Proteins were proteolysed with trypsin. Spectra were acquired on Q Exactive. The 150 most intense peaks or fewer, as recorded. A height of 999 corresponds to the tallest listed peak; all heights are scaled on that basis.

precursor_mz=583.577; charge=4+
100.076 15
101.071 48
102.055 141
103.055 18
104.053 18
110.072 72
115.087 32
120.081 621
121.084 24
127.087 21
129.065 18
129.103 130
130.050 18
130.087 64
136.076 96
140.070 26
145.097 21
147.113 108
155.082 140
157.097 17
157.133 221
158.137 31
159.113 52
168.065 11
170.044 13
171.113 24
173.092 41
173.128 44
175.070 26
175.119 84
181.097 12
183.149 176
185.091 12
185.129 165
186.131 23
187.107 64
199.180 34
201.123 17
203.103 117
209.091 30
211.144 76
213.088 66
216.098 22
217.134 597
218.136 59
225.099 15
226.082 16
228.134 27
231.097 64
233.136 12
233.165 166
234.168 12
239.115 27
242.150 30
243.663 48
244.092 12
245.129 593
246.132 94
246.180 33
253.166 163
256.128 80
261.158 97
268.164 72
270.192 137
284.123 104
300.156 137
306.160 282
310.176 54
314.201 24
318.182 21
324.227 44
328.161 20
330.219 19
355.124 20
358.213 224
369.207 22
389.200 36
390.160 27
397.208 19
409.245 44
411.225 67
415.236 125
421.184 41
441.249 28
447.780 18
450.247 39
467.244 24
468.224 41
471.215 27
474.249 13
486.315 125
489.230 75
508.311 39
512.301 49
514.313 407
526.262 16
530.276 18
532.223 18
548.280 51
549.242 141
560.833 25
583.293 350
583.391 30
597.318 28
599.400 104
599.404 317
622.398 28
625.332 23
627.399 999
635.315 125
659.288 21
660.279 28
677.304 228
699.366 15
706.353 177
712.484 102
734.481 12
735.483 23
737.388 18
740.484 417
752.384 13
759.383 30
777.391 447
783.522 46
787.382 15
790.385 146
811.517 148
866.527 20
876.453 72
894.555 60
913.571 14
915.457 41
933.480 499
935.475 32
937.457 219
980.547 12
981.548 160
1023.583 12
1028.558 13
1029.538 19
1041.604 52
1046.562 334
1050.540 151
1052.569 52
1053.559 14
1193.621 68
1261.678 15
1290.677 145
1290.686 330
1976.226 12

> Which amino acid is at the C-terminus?
Lysine, written K.

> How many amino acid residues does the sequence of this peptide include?
21 residues.

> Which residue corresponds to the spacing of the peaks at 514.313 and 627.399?
The residue matching the gap of 113.086 is leucine or isoleucine (L/I), residue mass 113.084.

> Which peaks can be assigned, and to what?
102.055: imm. E; 110.072: imm. H; 120.081: imm. F; 121.084: imm. F 13C; 127.087: b2-17^2; 129.103: y1-18; 130.087: y1-17; 136.076: imm. Y; 145.097: int AT-28; 147.113: y1; 155.082: int AT-18; 157.097: int GV; 157.133: int IA-28; 158.137: int IA-28 13C; 171.113: int LG; 173.092: int AT; 175.119: b3-18^2; 185.129: int IA; 186.131: int IA 13C; 203.103: int TE-28; 213.088: int TE-18; 217.134: int PF-28; 218.136: int PF-28 13C; 225.099: int SH; 228.134: int GVA; 231.097: int TE; 233.165: int FI-28; 234.168: int FI-28 13C; 239.115: int HT; 242.150: int VAA; 245.129: int PF; 246.132: int PF 13C; 253.166: b2-17; 261.158: int FI; 270.192: b2; 310.176: y2; 314.201: b5^2; 318.182: int FLG; 358.213: int PFI; 389.200: y7^2; 411.225: y3; 415.236: int PFLG; 447.780: b8-18^2; 467.244: y9^2; 486.315: a4; 512.301: b9-18^2; 514.313: b4; 530.276: y4-18; 548.280: y4; 560.833: b10-18^2; 597.318: y11^2; 599.404: a5; 627.399: b5; 635.315: y5; 706.353: y6; 712.484: a6; 740.484: b6; 752.384: y14-17^2; 759.383: y7-18; 777.391: y7; 783.522: a7; 811.517: b7; 876.453: y8; 894.555: b8-18; 915.457: y9-18; 933.480: y9; 1023.583: b9-18; 1028.558: y10-18; 1029.538: y10-17; 1041.604: b9; 1046.562: y10; 1193.621: y11; 1290.686: y12

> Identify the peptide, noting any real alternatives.
IRPFIIATEPFLGVAASHTYK (secure)